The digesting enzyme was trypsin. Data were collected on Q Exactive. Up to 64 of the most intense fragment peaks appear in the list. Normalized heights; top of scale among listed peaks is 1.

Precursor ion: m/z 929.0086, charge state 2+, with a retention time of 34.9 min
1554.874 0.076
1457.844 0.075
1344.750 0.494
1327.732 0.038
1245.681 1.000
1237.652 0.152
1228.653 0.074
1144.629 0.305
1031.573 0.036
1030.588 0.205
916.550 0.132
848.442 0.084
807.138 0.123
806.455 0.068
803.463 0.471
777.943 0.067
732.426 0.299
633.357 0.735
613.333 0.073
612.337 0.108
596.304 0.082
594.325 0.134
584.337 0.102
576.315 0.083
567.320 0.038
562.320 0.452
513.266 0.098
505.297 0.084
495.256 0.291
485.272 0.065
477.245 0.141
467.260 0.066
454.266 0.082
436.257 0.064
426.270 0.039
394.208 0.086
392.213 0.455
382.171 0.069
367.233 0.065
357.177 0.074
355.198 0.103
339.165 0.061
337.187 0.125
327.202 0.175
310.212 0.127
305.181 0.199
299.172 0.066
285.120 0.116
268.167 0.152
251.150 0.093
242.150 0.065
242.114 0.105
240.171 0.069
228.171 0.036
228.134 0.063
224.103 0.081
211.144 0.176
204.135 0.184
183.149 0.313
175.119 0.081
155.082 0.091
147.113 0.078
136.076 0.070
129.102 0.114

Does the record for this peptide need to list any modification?
No.

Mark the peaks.
129.10 → y_1-H2O
147.11 → y_1
155.08 → internal GP
183.15 → internal PI-CO
204.14 → y_2
211.14 → internal PI
224.10 → internal SGP-H2O
228.13 → internal NL
242.11 → internal SGP
242.15 → internal AVA
268.17 → internal GPI
285.12 → b_4-H2O
299.17 → internal NLA
305.18 → y_3
310.21 → internal PIV
355.20 → internal SGPI
367.23 → internal GPIV
382.17 → b_5-H2O
392.21 → y_4
485.27 → a_6
495.26 → b_6-H2O
505.30 → y_5
513.27 → b_6
562.32 → y_6
584.34 → a_7
594.33 → b_7-H2O
612.34 → b_7
633.36 → y_7
732.43 → y_8
777.94 → y_16++
803.46 → y_9
806.46 → y_17++
916.55 → y_10
1030.59 → y_11
1144.63 → y_12
1228.65 → y_13-NH3
1245.68 → y_13
1327.73 → y_14-NH3
1344.75 → y_14
1457.84 → y_15
1554.87 → y_16

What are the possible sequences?
  GTSGPIVTNNLAVAGLSTGK (confidence 99%)

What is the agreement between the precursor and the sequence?
Calculated m/z: 929.0074; error: +1.2 ppm.

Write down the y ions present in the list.
y1, y2, y3, y4, y5, y6, y7, y8, y9, y10, y11, y12, y13, y14, y15, y16 and y17.

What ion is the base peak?
m/z 1245.681 is due to y_13, that is, the last 13 residues (TNNLAVAGLSTGK), charge 1+.

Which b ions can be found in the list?
b6 and b7.